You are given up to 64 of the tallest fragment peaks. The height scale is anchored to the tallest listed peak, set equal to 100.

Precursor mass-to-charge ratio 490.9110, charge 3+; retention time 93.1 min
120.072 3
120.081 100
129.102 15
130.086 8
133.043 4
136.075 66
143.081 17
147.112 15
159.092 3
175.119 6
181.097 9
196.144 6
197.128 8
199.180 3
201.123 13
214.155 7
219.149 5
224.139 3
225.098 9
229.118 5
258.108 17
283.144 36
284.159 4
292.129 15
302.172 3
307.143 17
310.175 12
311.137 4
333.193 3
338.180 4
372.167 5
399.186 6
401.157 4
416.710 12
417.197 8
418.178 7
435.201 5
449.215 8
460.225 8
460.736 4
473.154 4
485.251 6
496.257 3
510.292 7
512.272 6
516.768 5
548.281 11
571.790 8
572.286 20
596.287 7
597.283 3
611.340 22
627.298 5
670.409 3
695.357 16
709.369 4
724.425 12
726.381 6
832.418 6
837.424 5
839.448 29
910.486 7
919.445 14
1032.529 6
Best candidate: FYQLSHFLQC[Carbamidomethyl]K - confident
Mods: carbamidomethylation on C10; Elemental formula: C69H99N17O17S; Error: -0.9 ppm; Explained intensity: 62%; Bond coverage: 9 of 10; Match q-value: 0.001; Organism: Homo sapiens; Precursor neutral mass: 1469.711 Da; Specificity: one end was not made by the enzyme; Order not shown by the fragments: F1-Y2
Ion assignments: 120.081 -> immonium F; 136.075 -> immonium Y; 283.144 -> a2; 572.286 -> y9-NH3++; 307.143 -> y2; 695.357 -> y5; 129.102 -> y1-H2O; 147.112 -> y1; 292.129 -> internal YQ; 919.445 -> y7; 201.123 -> internal LS; 416.710 -> y6++; 548.281 -> y4; 225.098 -> internal SH; 571.790 -> y9-H2O++; 460.225 -> y7++; 130.086 -> y1-NH3; 418.178 -> y3-NH3; 832.418 -> y6; 1032.529 -> y8; 485.251 -> internal LSHF; 372.167 -> internal SHF; 435.201 -> y3; 516.768 -> y8++; 133.043 -> immonium C(cam); 311.137 -> b2; 338.180 -> internal LSH

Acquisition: The sample was prepared from Homo sapiens. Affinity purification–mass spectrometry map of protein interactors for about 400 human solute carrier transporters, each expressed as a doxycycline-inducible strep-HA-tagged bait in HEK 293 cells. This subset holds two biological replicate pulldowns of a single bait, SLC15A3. Conditions of this sample: strain: HEK 293 Jump In T-REx; material: cells; genotype: overexpression of strep-HA-tagged SLC15A3; treatment: doxycycline induction; dose: 1 µg/mL doxycycline; time: 24 h induction; medium: high-glucose DMEM with 10% FBS; extract: StrepTactin affinity purification. Enzyme: trypsin. Data were collected with HCD fragmentation on Q Exactive.